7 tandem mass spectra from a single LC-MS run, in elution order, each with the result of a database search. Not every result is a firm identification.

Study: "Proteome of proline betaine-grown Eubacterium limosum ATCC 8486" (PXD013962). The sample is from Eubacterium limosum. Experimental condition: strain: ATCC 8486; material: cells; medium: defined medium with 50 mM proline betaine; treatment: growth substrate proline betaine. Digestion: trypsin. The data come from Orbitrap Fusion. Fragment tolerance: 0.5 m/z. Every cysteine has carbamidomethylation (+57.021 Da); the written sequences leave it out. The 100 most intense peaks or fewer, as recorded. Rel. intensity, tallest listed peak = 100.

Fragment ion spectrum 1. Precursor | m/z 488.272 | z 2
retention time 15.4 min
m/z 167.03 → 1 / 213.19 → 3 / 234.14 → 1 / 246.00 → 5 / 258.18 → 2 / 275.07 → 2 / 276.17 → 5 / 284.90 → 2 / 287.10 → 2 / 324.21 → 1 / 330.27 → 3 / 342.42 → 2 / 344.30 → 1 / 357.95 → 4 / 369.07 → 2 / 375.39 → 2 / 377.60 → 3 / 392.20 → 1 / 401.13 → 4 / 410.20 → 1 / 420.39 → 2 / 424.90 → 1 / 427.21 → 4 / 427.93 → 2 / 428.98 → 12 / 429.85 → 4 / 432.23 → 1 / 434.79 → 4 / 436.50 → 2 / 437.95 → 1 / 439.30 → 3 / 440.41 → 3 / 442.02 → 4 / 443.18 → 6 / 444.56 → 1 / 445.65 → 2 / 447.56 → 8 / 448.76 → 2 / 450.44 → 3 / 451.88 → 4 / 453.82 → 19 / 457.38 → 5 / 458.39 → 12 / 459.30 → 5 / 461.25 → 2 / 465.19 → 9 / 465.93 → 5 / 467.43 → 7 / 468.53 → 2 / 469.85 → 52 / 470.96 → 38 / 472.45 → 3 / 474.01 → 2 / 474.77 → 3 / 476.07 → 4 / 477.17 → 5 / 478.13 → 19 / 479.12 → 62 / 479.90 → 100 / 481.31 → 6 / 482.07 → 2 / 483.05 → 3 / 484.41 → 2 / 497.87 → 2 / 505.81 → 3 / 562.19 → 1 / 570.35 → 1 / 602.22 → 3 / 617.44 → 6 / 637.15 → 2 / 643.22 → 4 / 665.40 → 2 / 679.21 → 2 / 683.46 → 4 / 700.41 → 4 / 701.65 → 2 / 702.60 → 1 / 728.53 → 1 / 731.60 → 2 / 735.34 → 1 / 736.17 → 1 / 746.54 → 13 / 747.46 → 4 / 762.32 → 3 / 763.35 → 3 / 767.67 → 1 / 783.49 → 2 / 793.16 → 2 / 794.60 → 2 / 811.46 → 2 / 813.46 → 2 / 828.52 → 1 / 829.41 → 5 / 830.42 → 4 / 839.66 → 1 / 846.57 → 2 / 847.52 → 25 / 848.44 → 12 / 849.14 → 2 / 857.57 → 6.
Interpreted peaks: 276.17 -> y2 +EK, 375.39 -> y3 +V, 617.44 -> y5 +EL, 746.54 -> y6 +E, 847.52 -> y7 +T, 700.41 -> b6, 258.18 -> y2-H2O, 213.19 -> b2-NH3, 683.46 -> b6-NH3, 479.12 -> p-H2O 2+, 747.46 -> y6 13C, 848.44 -> y7 13C
Rank 1: KTEELVEK [70%]

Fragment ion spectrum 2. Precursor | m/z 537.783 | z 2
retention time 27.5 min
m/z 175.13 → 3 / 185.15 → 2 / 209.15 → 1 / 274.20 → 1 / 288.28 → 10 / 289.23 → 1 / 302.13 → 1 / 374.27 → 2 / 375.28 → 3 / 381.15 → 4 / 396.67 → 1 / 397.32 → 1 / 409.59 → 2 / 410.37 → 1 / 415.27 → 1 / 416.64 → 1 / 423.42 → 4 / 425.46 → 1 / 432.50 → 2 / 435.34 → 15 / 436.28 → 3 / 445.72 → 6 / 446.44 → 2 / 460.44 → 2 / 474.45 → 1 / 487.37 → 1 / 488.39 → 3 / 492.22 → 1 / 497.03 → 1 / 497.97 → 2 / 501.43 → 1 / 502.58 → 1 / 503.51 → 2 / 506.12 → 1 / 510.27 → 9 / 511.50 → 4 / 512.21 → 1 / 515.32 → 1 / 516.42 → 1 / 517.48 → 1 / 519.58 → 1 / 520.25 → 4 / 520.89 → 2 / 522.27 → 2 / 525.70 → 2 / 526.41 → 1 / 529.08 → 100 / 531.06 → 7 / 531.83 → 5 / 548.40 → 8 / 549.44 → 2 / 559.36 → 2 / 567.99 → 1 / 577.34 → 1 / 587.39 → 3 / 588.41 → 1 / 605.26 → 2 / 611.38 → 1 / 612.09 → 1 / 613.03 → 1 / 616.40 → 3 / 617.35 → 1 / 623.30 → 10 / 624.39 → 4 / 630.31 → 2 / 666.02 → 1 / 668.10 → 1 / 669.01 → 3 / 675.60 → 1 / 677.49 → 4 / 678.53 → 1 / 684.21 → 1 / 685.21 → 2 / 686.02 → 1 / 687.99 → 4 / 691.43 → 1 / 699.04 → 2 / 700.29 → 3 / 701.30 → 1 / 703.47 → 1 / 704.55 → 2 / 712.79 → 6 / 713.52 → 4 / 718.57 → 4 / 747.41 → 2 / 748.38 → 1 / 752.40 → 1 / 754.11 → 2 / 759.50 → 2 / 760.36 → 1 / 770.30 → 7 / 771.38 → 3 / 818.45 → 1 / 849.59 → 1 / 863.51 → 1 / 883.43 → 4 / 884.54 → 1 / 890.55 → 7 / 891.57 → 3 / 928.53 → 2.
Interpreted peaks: 175.13 -> y1 +R, 288.28 -> y2 +L, 435.34 -> y3 +F, 548.40 -> y4 +L, 677.49 -> y5 +E, 381.15 -> b4-NH3, 510.27 -> b5-NH3, 623.30 -> b6-NH3, 770.30 -> b7-NH3, 883.43 -> b8-NH3, 529.08 -> p-H2O 2+, 436.28 -> y3 13C, 549.44 -> y4 13C, 624.39 -> b6-NH3 13C, 678.53 -> y5 13C, 771.38 -> b7-NH3 13C, 884.54 -> b8-NH3 13C
Rank 1: QPGDELFLR [95%]
Order not shown by the fragments: Q1-D4

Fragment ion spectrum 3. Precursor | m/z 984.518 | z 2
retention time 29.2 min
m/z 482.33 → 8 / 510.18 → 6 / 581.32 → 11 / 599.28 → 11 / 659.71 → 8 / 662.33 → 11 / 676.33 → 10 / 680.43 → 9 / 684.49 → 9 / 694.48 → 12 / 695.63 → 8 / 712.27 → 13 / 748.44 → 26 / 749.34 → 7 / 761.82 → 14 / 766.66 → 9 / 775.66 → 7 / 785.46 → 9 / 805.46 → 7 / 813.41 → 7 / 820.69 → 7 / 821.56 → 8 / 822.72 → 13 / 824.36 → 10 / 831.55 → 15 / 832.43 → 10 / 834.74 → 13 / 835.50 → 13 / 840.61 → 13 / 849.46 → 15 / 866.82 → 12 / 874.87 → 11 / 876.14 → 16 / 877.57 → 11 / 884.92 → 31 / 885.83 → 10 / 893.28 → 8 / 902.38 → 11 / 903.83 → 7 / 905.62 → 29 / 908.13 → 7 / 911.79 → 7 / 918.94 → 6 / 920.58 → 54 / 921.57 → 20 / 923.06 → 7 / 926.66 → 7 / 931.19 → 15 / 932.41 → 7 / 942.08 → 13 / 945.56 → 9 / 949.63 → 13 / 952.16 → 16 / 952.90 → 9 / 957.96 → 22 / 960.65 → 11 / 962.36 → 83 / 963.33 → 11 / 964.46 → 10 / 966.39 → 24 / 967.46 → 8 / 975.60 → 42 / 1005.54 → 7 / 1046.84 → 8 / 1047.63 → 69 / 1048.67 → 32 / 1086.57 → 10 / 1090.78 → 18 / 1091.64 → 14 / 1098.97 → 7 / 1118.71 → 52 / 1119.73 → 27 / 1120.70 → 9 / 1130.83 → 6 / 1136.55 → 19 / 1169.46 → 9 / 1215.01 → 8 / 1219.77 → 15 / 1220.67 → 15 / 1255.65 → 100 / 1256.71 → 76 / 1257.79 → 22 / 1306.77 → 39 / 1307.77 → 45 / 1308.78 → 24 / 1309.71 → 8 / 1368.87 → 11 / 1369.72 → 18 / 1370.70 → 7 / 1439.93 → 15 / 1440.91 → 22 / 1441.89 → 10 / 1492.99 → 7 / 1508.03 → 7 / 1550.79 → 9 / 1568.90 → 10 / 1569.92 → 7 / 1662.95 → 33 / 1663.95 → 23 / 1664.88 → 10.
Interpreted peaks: -
Rank 1: no confident match

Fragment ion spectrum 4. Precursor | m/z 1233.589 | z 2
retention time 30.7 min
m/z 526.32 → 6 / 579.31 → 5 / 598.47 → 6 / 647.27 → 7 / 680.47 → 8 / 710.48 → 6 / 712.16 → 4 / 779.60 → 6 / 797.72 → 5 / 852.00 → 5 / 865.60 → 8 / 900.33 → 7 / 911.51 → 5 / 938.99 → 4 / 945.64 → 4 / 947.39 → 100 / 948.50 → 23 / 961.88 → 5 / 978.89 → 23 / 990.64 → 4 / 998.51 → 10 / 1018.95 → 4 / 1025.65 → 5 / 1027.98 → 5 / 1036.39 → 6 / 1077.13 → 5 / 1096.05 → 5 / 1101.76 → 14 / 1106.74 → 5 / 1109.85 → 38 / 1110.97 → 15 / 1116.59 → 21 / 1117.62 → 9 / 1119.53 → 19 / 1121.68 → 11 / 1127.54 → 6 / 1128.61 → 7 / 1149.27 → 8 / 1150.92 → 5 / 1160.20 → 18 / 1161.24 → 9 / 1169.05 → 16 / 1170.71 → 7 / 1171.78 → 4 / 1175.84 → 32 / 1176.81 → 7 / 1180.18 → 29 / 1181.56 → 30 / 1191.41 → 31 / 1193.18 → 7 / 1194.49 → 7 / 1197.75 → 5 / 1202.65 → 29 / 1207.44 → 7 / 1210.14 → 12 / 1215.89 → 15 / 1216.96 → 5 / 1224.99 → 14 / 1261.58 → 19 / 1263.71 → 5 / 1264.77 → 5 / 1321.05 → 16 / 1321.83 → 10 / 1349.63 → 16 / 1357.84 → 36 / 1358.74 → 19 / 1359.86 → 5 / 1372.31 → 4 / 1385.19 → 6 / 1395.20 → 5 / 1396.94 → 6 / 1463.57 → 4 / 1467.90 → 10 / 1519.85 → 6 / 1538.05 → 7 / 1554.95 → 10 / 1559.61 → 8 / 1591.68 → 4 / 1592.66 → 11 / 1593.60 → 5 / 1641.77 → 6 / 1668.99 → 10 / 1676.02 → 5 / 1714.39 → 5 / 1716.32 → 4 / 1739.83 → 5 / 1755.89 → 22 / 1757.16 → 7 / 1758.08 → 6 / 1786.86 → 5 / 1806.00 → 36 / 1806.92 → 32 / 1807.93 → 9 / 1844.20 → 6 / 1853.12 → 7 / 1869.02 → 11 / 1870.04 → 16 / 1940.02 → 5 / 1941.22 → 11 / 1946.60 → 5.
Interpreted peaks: -
Rank 1: unknown

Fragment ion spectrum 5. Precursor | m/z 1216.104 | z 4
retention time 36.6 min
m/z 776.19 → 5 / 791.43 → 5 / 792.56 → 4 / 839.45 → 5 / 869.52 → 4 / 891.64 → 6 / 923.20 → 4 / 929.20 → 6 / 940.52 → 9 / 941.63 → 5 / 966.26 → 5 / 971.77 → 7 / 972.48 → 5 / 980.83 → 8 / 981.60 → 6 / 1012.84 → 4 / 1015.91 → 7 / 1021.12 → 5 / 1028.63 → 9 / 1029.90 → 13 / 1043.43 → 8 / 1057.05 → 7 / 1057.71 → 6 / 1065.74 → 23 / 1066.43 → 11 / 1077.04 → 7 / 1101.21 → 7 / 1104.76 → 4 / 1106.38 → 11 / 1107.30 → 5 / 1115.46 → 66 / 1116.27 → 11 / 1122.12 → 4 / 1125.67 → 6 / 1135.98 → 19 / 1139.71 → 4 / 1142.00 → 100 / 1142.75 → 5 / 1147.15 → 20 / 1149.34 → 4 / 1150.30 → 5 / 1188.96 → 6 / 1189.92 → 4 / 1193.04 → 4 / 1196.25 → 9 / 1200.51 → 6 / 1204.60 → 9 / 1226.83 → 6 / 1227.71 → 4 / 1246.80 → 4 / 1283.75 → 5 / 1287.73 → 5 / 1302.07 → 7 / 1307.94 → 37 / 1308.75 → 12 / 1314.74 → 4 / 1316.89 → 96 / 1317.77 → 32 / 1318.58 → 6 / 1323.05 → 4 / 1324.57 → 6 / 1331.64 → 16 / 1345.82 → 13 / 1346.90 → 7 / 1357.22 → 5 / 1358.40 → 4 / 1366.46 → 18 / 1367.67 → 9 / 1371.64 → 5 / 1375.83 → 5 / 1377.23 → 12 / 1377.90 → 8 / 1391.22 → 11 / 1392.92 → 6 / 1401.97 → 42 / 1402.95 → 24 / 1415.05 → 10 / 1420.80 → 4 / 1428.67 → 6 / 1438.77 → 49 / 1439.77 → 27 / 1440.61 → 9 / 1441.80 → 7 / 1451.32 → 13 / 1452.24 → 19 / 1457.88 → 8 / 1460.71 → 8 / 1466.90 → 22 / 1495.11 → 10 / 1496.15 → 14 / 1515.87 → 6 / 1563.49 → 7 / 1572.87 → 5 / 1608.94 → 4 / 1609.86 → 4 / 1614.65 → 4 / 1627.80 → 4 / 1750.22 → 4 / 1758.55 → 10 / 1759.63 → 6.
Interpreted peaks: -
Rank 1: no reliable match

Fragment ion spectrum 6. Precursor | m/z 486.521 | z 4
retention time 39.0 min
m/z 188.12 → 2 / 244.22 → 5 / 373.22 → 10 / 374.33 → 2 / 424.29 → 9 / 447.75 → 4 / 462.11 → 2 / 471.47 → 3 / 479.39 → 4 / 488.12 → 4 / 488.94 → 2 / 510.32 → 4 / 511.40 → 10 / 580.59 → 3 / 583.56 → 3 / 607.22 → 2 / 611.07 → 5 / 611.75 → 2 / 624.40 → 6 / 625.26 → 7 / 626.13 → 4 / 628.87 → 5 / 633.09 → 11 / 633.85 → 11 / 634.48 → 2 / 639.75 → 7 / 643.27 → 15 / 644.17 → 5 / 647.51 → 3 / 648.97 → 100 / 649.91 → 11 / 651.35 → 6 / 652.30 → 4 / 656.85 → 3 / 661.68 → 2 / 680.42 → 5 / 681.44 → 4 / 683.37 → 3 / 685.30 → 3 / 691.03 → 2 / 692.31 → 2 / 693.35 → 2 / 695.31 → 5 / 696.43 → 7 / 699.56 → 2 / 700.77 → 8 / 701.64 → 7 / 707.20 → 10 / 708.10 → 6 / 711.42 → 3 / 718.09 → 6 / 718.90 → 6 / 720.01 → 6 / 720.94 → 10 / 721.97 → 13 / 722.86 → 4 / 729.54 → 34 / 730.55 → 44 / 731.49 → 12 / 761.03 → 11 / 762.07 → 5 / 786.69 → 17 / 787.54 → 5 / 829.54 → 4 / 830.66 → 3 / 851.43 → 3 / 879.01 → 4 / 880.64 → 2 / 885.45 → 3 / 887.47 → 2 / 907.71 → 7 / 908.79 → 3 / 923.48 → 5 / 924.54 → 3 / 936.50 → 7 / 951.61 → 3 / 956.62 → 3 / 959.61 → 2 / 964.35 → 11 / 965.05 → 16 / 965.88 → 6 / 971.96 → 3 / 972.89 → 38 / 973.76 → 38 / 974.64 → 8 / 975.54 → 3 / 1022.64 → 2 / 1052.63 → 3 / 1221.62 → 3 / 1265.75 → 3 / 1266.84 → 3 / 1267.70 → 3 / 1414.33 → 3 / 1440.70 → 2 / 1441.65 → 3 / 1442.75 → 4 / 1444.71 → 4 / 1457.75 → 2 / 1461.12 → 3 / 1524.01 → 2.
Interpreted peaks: -
Rank 1: none found

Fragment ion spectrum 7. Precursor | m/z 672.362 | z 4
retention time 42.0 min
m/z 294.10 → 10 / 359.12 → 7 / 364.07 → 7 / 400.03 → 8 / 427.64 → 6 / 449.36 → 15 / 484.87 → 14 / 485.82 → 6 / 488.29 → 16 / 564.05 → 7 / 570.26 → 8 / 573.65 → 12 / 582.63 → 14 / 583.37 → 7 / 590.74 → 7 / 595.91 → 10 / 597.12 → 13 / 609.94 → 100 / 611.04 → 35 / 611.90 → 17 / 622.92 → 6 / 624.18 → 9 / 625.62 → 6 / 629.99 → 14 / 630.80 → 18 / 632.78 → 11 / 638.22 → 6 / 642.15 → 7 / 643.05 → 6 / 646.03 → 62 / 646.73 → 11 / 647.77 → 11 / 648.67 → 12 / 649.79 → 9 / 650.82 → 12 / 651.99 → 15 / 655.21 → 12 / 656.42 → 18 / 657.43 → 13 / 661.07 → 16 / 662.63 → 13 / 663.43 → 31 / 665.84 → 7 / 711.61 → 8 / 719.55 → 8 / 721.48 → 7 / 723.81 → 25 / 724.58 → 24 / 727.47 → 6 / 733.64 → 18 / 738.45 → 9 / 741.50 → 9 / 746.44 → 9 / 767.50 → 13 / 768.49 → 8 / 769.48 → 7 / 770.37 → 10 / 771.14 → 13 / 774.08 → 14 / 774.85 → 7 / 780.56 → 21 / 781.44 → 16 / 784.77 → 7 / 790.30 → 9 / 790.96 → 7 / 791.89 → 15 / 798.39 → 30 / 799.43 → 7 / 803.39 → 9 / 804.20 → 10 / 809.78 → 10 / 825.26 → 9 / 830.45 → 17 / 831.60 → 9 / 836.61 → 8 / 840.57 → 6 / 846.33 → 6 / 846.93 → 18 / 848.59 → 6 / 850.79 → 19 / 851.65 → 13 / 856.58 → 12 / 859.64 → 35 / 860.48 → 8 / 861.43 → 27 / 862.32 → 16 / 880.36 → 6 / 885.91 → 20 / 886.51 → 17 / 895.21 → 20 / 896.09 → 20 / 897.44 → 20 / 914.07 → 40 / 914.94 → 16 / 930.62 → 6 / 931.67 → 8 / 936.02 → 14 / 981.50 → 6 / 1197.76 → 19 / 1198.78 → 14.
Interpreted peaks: -
Rank 1: not identified